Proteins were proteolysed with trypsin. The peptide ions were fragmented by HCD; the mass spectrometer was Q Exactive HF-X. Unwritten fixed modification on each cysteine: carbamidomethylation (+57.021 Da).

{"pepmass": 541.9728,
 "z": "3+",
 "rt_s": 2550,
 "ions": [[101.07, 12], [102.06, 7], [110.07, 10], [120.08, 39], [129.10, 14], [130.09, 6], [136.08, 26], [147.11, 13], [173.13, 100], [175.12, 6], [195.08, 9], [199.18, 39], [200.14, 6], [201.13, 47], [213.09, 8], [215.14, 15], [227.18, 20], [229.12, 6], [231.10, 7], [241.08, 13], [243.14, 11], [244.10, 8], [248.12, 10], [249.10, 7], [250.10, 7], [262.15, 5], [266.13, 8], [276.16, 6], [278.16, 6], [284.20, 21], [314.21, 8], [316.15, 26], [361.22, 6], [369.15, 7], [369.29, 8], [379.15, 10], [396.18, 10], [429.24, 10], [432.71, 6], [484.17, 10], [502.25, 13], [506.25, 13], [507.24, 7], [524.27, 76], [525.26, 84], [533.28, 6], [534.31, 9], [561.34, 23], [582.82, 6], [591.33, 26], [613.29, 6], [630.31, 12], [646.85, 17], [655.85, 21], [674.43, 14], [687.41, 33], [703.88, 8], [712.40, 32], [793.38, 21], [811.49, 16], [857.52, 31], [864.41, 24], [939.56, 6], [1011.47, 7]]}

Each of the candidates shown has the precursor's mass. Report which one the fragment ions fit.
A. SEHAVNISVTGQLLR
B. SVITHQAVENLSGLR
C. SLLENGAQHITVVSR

The answer is C. The matched b and y ions number 3 for A, 1 for B and 12 for C.

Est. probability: 99%
Fragment matches:
* 175.12 = y1
* 262.15 = y2
* 361.22 = y3
* 561.34 = y5
* 674.43 = y6
* 811.49 = y7
* 939.56 = y8
* 534.31 = y10++
* 591.33 = y11++
* 655.85 = y12++
* 712.40 = y13++
* 201.13 = b2
* 314.21 = b3
* 582.82 = y11-NH3++
* 646.85 = y12-H2O++
* 703.88 = y13-NH3++
* 173.13 = a2
* 101.07 = imm. Q
* 102.06 = imm. E
* 110.07 = imm. H